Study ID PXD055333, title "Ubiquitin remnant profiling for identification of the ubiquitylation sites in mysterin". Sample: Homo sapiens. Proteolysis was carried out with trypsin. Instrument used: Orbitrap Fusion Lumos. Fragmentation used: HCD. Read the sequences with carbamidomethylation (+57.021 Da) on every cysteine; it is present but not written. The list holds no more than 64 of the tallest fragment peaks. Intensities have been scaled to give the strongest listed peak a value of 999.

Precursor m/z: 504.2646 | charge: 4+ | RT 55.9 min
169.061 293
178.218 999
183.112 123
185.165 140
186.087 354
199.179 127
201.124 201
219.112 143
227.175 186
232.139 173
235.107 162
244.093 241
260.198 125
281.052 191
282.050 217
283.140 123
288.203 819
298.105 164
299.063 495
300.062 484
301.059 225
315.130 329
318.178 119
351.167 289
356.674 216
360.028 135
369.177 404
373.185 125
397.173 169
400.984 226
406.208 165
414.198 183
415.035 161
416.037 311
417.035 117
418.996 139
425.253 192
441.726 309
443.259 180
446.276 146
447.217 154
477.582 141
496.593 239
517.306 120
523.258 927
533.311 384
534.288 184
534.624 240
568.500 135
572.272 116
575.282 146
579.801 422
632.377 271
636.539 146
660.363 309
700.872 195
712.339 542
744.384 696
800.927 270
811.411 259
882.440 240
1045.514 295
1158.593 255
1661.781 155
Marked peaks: 318.18: y(3) +GNK | 447.22: y(4) +E | 575.28: y(5) +Q | 712.34: y(6) +H | 356.67: y(6) 2+ | 811.41: y(7) +V | 406.21: y(7) 2+ | 882.44: y(8) +A | 441.73: y(8) 2+ | 1045.51: y(9) +Y | 523.26: y(9) 2+ | 1158.59: y(10) +L | 579.80: y(10) 2+ | 700.87: y(11) 2+ +K(+114.04) | 744.38: y(12) 2+ +S | 496.59: y(12) 3+ | 800.93: y(13) 2+ +I | 534.29: y(13) 3+ | 186.09: b(2) +AN | 315.13: b(3) +E | 414.20: b(4) +V | 169.06: b(2)-NH3 | 298.11: b(3)-NH3 | 397.17: b(4)-NH3 | 183.11: internal IS-H2O | 201.12: internal IS | 235.11: internal YA | 244.09: internal NE | 425.25: internal ISK(+114.04)-H2O | 443.26: internal ISK(+114.04) | 534.62: y(13) 3+ isotope
Call: ANEVISK(+114.04)LYAVHQEGNK
Estimated probability: 0.99
Other contenders: nothing close
Modified residues: a diglycine remnant of ubiquitin on K7 | Monoisotopic mass: 2013.0280 Da | Precursor error: +0.7 ppm | Matched intensity: 51% | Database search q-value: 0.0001 | From protein: T-complex protein 1 subunit theta (CCT8, P50990) | Neutral mass: 2013.029 Da